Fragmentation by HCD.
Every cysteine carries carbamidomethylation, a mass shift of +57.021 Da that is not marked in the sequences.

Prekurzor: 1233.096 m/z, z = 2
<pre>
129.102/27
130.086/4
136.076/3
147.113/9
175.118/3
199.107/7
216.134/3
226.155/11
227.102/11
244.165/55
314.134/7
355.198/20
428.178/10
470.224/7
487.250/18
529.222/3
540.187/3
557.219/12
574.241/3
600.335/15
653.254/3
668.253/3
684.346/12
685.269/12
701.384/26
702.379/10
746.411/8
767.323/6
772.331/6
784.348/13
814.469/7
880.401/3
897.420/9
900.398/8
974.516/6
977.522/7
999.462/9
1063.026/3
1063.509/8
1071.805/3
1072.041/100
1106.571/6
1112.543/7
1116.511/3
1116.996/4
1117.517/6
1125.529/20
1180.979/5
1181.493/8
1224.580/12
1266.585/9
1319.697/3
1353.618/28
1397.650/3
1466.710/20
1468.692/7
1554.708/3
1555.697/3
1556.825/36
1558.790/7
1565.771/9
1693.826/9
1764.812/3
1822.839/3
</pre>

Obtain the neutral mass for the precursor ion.
2464.177 Da, found by subtracting 1.00728 from the m/z and multiplying the difference by 2.

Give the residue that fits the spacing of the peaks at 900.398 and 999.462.
The gap comes to 99.064. The residue that fits is valine (V), residue mass 99.068.

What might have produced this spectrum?
  SKPESNEQVLSCEYITLNEPK | almost certain

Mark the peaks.
129.102 y1-H2O | 130.086 y1-NH3 | 136.076 immonium Y | 147.113 y1 | 199.107 b2-NH3 | 216.134 b2 | 226.155 y2-H2O | 227.102 int PE | 244.165 y2 | 314.134 int PES | 355.198 y3-H2O | 428.178 int PESN | 470.224 y4-NH3 | 487.250 y4 | 557.219 int PESNE | 600.335 y5 | 684.346 y6-NH3 | 701.384 y6 | 814.469 y7 | 900.398 b8 | 977.522 y8 | 999.462 b9 | 1106.571 y9 | 1112.543 b10 | 1116.511 y19-H2O²⁺ | 1125.529 y19²⁺ | 1224.580 p-NH3²⁺ | 1266.585 y10 | 1353.618 y11 | 1466.710 y12 | 1565.771 y13 | 1693.826 y14 | 1764.812 b15

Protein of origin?
Pseudouridylate synthase TRUB1 (TRUB1, Q8WWH5), residues 320 to 340.

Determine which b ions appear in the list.
b2, b8, b9, b10 and b15.

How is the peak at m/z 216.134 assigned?
That peak, m/z 216.134, is b2: the first 2 residues (SK), charge 1+.

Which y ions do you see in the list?
y1, y2, y4, y5, y6, y7, y8, y9, y10, y11, y12, y13, y14 and y19.